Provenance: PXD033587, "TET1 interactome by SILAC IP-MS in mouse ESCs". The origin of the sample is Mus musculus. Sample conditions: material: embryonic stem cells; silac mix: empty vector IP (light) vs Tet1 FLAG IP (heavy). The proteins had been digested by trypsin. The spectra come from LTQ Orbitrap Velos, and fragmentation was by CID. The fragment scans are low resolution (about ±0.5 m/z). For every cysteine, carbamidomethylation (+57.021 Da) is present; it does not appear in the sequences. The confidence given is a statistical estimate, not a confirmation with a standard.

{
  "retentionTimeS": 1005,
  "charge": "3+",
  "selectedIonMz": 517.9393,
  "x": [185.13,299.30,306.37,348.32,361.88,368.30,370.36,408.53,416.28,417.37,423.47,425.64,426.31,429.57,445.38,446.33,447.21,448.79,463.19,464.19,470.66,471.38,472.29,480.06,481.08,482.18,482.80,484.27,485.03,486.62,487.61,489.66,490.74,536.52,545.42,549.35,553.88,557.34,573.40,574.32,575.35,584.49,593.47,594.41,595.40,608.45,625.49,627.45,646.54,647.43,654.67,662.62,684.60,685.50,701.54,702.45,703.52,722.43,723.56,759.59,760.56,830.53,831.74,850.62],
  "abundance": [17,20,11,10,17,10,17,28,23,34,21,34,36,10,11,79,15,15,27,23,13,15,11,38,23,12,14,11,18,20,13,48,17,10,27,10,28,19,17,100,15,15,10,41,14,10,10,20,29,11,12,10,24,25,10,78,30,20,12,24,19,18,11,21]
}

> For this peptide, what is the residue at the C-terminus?
Arginine, symbol R.

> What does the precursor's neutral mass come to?
Taking the proton mass 1.00728 off the m/z and then multiplying by 3 gives 1550.796 Da.

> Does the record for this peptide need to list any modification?
Yes, this peptide has a heavy SILAC label on R2 and a heavy SILAC label on R12.

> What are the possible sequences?
1. LR[+10.0083]EANQQQQFNR[+10.0083]: 0.99

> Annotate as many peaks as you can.
* 185.13 = y_1
* 299.30 = y_2
* 446.33 = y_3
* 574.32 = y_4
* 702.45 = y_5
* 830.53 = y_6
* 480.06 = y_7^2+
* 594.41 = b_5
* 722.43 = b_6
* 361.88 = b_6^2+
* 850.62 = b_7
* 425.64 = b_7^2+
* 489.66 = b_8^2+
* 553.88 = b_9^2+
* 627.45 = b_10^2+
* 684.60 = b_11^2+
* 447.21 = y_3 M+1
* 575.35 = y_4 M+1
* 595.40 = b_5 M+1
* 703.52 = y_5 M+1
* 723.56 = b_6 M+1

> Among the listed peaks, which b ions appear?
b5, b6, b7, b8, b9, b10 and b11.